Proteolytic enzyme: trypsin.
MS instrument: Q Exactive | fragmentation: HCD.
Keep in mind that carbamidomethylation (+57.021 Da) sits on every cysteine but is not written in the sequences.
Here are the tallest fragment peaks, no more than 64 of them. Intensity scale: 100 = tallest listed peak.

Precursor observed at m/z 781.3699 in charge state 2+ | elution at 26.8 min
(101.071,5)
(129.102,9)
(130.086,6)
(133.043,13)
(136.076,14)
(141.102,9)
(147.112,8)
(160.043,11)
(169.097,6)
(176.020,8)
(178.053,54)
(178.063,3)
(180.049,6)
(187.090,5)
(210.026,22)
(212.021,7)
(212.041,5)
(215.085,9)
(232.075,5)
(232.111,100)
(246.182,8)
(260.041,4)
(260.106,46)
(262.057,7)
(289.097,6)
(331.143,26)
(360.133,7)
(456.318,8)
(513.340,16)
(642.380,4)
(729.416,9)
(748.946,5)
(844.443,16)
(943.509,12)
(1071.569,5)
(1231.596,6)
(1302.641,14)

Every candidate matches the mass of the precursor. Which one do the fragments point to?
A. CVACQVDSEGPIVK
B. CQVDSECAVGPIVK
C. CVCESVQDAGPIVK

A (CVACQVDSEGPIVK).

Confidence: firm, 99%
Annotation: 147.112: y1 | 246.182: y2 | 456.318: y4 | 513.340: y5 | 642.380: y6 | 729.416: y7 | 844.443: y8 | 943.509: y9 | 1071.569: y10 | 1231.596: y11 | 1302.641: y12 | 260.106: b2 | 331.143: b3 | 129.102: y1-H2O | 130.086: y1-NH3 | 133.043: a1 | 232.111: a2 | 232.075: int AC | 289.097: int CQ | 360.133: int ACQ | 101.071: Imm-Q